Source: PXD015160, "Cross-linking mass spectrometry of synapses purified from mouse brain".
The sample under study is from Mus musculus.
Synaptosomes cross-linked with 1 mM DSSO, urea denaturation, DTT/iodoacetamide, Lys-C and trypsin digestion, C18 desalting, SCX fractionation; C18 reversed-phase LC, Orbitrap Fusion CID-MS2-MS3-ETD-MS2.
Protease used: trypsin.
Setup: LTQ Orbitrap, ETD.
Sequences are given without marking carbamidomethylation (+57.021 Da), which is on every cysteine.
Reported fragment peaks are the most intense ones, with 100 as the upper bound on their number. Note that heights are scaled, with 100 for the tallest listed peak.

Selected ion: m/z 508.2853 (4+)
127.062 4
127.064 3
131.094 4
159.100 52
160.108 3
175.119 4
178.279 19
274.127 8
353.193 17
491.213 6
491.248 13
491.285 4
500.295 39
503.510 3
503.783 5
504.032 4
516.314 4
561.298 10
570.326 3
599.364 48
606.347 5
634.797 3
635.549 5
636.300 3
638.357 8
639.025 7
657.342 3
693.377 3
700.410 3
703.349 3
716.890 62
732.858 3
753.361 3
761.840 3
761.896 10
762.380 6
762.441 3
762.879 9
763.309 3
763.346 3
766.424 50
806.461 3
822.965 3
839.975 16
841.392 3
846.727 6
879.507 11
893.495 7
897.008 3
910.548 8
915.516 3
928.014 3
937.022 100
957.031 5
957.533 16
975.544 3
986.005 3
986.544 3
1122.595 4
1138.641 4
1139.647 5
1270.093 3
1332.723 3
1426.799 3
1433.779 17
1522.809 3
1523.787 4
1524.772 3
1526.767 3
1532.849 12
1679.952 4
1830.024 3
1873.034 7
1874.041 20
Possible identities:
1. THPRPSISMPLPTVLLDR, probability 99%
Mods: none; Formula: C90H152N26O25S; Calculated monoisotopic mass: 2029.1143 Da; Mass error: -1.1 ppm; Bond coverage: 13 of 17; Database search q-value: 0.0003
Peak identities: 937.022 c17^2, 716.890 c13^2, 159.100 z1, 766.424 c14^2, 599.364 z5, 500.295 z4, 353.193 c3, 839.975 z15^2, 879.507 c16^2, 561.298 c10^2, 910.548 z8, 638.357 z17^3, 274.127 z2, 1873.034 c17, 893.495 c8, 606.347 c5, 1139.647 z10+1, 957.031 z17^2, 1138.641 z10, 516.314 y4, 1679.952 z15+1, 175.119 y1, 693.377 c6, 806.461 c7, 822.965 c15^2, 1426.799 z13+1, 700.410 z6